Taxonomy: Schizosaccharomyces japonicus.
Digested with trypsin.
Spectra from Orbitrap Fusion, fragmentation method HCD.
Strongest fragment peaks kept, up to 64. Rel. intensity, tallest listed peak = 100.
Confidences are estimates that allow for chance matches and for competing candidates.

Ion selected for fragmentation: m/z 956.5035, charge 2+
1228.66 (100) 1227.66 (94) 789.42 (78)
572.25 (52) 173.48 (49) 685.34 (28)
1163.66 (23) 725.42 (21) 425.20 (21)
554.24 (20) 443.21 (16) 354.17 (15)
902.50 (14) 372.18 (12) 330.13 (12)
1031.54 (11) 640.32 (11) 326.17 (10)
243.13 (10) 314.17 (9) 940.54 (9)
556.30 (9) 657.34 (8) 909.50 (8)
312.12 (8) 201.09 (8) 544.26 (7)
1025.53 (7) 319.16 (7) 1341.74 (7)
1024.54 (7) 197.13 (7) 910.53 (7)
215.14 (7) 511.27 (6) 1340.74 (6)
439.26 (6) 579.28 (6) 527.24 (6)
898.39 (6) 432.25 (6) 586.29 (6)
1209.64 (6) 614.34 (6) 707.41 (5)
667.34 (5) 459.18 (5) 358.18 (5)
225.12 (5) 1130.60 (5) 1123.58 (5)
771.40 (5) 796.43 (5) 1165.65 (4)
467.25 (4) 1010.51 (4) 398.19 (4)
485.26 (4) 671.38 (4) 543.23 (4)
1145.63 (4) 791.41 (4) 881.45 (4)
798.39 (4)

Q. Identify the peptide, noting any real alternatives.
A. ELEAELPVEIPLM[Oxidation]IN[Deamidated]GK (fairly high, 95%)

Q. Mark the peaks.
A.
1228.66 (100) [y11 iso1] 1227.66 (94) [y11] 789.42 (78) [y7]
572.25 (52) [b5] 173.48 (49) [?] 685.34 (28) [b6]
1163.66 (23) [y11-64] 725.42 (21) [y7-64] 425.20 (21) [b4-18]
554.24 (20) [b5-18] 443.21 (16) [b4] 354.17 (15) [b3-18]
902.50 (14) [y8] 372.18 (12) [b3] 330.13 (12) [int(EAE)]
1031.54 (11) [y9] 640.32 (11) [?] 326.17 (10) [int(PVE)]
243.13 (10) [b2] 314.17 (9) [int(LEA)] 940.54 (9) [?]
556.30 (9) [?] 657.34 (8) [a6] 909.50 (8) [?]
312.12 (8) [int(EAE-18)] 201.09 (8) [int(EA)] 544.26 (7) [a5]
1025.53 (7) [?] 319.16 (7) [y3] 1341.74 (7) [y12 iso1]
1024.54 (7) [?] 197.13 (7) [int(PV)] 910.53 (7) [?]
215.14 (7) [a2] 511.27 (6) [?] 1340.74 (6) [y12]
439.26 (6) [int(ELPV)] 579.28 (6) [y5] 527.24 (6) [?]
898.39 (6) [?] 432.25 (6) [y4] 586.29 (6) [?]
1209.64 (6) [y11-18] 614.34 (6) [y11^2] 707.41 (5) [?]
667.34 (5) [b6-18] 459.18 (5) [?] 358.18 (5) [int(PLM[Oxidation])]
225.12 (5) [b2-18] 1130.60 (5) [y10] 1123.58 (5) [b10]
771.40 (5) [?] 796.43 (5) [?] 1165.65 (4) [?]
467.25 (4) [?] 1010.51 (4) [b9] 398.19 (4) [?]
485.26 (4) [?] 671.38 (4) [?] 543.23 (4) [?]
1145.63 (4) [?] 791.41 (4) [?] 881.45 (4) [b8]
798.39 (4) [?]

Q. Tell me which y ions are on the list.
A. y3, y4, y5, y7, y8, y9, y10, y11 and y12.

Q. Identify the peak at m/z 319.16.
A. At m/z 319.16: y3, corresponding to the last 3 residues (NGK), charge 1+.

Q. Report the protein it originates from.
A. Multifunctional fusion protein (put2, B6K1X2), residues 36 to 52.

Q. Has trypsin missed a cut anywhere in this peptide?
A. Missed sites: 0.